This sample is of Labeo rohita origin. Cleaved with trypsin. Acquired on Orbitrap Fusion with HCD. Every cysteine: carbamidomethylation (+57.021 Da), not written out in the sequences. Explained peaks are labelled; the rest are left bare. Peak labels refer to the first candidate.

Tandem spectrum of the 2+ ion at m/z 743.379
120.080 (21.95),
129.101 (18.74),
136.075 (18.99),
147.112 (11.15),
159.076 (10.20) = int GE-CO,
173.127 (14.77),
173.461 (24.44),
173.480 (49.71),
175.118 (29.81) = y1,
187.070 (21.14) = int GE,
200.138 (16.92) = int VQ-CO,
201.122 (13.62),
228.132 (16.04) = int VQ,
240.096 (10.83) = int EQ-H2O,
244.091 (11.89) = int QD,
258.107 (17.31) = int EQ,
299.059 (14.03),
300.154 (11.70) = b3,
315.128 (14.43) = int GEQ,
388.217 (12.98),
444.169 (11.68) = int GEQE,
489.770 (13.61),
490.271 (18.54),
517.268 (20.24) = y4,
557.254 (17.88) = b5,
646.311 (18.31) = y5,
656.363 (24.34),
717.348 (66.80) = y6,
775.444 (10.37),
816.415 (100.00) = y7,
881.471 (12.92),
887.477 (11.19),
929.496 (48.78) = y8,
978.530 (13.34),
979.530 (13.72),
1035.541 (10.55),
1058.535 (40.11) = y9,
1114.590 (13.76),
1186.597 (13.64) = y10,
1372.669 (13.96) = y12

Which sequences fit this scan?
IGEQEIVAEVQDR
ID confidence: 99%

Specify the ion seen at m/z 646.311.
At m/z 646.311: y5, corresponding to the last 5 residues (EVQDR), charge 1+.

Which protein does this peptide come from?
von Willebrand factor A domain-containing 5A-like protein (ROHU_030434, A0A498LT69), residues 52 to 64 (not unique: other genes encoding it, 4).

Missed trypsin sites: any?
None were missed.

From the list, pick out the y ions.
y1, y4, y5, y6, y7, y8, y9, y10 and y12.